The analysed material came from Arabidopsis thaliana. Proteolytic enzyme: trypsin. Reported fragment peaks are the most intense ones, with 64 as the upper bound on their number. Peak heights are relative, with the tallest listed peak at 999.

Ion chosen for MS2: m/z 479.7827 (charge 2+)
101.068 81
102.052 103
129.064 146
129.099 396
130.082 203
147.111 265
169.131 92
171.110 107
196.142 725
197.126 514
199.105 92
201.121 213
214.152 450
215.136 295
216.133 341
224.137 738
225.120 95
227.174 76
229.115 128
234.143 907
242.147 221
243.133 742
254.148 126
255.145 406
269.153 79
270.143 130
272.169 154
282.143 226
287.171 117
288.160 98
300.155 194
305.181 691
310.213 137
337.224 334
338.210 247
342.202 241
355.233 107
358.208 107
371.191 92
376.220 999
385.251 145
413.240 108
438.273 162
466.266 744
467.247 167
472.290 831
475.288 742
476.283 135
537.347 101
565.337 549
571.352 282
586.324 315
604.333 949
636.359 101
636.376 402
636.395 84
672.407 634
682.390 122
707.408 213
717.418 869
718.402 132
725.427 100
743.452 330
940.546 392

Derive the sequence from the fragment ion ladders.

In neutral form, the 2+ precursor at m/z 479.7827 has a mass of 957.551 Da.

The y ladder begins at 19.018 (water plus a proton) and is read from the C-terminus:
y1 147.111: +128.093 = K
y2 234.143: +87.032 = S
y3 305.181: +71.038 = A
y4 376.220: +71.039 = A
y5 475.288: +99.068 = V
y6 604.333: +129.045 = E
y7 717.418: +113.085 = L/I
Between the last y ion and the whole peptide (MH+): 241.14 = tentatively L/I + Q, order unknown

b ions: N-terminus first, starting mass one proton (1.007):
b2 242.147: +241.140 = tentatively L/I + Q, order unknown
b3 355.233: +113.086 = L/I
b? 725.427: +370.194 = residues left unassigned
From the final b ion to the whole peptide (MH+ minus water): 215.12 = tentatively K + S, order unknown

These steps get as far as <gap 241.140>LEVAASK, leaving the gaps open. Mass does not tell L from I, so L stands for either.

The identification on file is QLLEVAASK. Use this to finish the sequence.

QL weighs 241.143, for the gap of 241.140.
Its calculated mass is 957.549 Da, and the precursor gives 957.551.

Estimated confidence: 0.99
Interpreted peaks: {"147.111": "y(1)", "234.143": "y(2)", "305.181": "y(3)", "376.220": "y(4)", "475.288": "y(5)", "604.333": "y(6)", "717.418": "y(7)", "242.147": "b(2)", "355.233": "b(3)", "725.427": "b(7)", "216.133": "y(2)-H2O", "287.171": "y(3)-H2O", "288.160": "y(3)-NH3", "358.208": "y(4)-H2O", "586.324": "y(6)-H2O", "224.137": "b(2)-H2O", "225.120": "b(2)-NH3", "337.224": "b(3)-H2O", "338.210": "b(3)-NH3", "466.266": "b(4)-H2O", "467.247": "b(4)-NH3", "565.337": "b(5)-H2O", "636.376": "b(6)-H2O", "707.408": "b(7)-H2O", "214.152": "a(2)", "227.174": "int(LL)", "243.133": "int(LE)", "282.143": "int(EVA-H2O)", "300.155": "int(EVA)", "342.202": "int(LEV)", "371.191": "int(EVAA)", "413.240": "int(LEVA)"}